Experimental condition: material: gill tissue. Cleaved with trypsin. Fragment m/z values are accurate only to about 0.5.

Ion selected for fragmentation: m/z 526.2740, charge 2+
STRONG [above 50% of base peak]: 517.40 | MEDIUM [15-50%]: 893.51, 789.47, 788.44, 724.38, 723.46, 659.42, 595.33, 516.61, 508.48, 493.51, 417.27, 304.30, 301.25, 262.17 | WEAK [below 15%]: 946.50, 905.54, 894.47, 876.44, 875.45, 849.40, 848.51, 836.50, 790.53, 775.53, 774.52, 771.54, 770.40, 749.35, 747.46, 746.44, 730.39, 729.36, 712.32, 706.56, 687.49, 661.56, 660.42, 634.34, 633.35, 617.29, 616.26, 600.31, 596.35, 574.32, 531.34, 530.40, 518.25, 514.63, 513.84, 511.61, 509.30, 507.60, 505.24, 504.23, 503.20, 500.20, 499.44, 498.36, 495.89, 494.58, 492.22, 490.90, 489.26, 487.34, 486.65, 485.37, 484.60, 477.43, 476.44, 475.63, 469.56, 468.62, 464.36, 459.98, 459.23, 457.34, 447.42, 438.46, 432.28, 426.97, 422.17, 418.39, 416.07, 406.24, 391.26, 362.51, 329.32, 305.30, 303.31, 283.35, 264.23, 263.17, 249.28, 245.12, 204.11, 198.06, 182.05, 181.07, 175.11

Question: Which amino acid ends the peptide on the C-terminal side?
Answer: K, lysine.

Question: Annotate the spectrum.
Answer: 204.11 (y2+ +GK); 303.31 (y3+ +V); 432.28 (y4+ +E); 595.33 (y5+ +Y); 723.46 (y6+ +Q); 836.50 (y7+ +I); 893.51 (y8+ +G); 447.42 (y8++); 490.90 (y9++ +S); 329.32 (b4+); 457.34 (b5+ +Q); 749.35 (b7+ +YE); 848.51 (b8+ +V); 905.54 (b9+ +G); 198.06 (b3-H2O+); 301.25 (a4+); 517.40 (parent-H2O++); 596.35 (y5+ iso1); 724.38 (y6+ iso1); 849.40 (b8+ iso1); 894.47 (y8+ iso1)

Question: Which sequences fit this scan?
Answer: ASGIQYEVGK
Confidence: confident, 99%